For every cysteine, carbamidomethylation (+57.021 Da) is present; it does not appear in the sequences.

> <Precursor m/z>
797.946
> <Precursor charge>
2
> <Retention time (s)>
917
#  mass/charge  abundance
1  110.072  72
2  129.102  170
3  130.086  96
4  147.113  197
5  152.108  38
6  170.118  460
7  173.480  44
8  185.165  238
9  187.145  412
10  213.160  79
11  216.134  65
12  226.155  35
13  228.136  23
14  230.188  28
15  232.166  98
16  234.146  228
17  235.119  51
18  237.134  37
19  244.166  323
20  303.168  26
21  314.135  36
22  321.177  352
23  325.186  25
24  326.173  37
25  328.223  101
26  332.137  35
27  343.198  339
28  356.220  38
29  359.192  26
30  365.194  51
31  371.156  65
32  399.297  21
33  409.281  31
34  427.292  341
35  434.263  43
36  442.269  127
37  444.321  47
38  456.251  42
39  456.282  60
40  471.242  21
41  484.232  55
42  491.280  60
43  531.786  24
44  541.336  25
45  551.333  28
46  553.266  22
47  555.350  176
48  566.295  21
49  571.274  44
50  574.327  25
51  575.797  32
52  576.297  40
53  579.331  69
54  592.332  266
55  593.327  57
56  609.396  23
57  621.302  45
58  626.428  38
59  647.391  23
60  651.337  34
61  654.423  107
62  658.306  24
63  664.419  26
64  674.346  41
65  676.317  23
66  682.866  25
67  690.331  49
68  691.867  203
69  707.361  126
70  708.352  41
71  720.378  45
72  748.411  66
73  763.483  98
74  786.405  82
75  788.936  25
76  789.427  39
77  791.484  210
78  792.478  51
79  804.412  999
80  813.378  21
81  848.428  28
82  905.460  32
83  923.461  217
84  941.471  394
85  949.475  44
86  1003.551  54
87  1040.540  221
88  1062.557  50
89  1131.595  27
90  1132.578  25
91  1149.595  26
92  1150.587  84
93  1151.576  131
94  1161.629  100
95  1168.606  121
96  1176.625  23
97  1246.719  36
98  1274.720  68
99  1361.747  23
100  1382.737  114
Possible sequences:
- VLK[hydroxyisobutyryl]QVHPDTGISSK, probability 0.90
Chemical formula: C70H119N19O23 | Theoretical neutral mass: 1593.8726 Da | Share of listed intensity explained: 73% | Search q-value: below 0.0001 | Neutral mass: 1593.877 Da | Order not fixed by the main ion series: none
Ions assigned: 110.07 immonium H | 129.10 y1-H2O | 130.09 y1-NH3 | 147.11 y1 | 185.17 a2 | 213.16 b2 | 216.13 y2-H2O | 228.14 QV internal | 234.15 y2 | 235.12 HP internal | 237.13 VH internal | 303.17 y3-H2O | 314.14 PDT internal | 321.18 y3 | 328.22 LK[hydroxyisobutyryl] internal | 343.20 K[hydroxyisobutyryl]Q internal | 359.19 TGIS internal | 365.19 QVH internal | 371.16 PDTG internal | 399.30 a3 | 409.28 b3-H2O | 427.29 b3 | 434.26 y4 | 442.27 K[hydroxyisobutyryl]QV internal | 456.28 LK[hydroxyisobutyryl]Q internal | 471.24 y9 2+ | 491.28 y5 | 555.35 b4 | 571.27 PDTGIS internal | 574.33 y6-H2O | 575.80 y11-H2O 2+ | 576.30 y11-NH3 2+ | 592.33 y6 | 626.43 a5 | 654.42 b5 | 682.87 y12-H2O 2+ | 690.33 y7-NH3 | 691.87 y12 2+ | 707.36 y7 | 748.41 y13 2+ | 763.48 a6 | 786.41 y8-H2O | 788.94 p-H2O 2+ | 789.43 p-NH3 2+ | 791.48 b6 | 804.41 y8 | 923.46 y9-H2O | 941.47 y9 | 1003.55 b8 | 1040.54 y10 | 1150.59 y11-H2O | 1151.58 y11-NH3 | 1161.63 b10 | 1168.61 y11 | 1246.72 a11 | 1274.72 b11 | 1361.75 b12 | 1382.74 y12

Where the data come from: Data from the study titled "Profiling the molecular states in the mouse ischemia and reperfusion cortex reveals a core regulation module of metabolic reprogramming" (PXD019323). Organism of origin: Mus musculus. The study examines how lactate accumulating during the ischemia stage of ischemic stroke affects brain injury through protein lysine lactylation. Label-free proteome and lactylproteome profiling compared mouse ischemic cortex from sham mice, mice after 6 h ischemia, and mice after 1.5 h ischemia plus 24 h reperfusion, with three replicates per group. The protease used was trypsin. Fragmentation was carried out by HCD, with Q Exactive Plus as the instrument.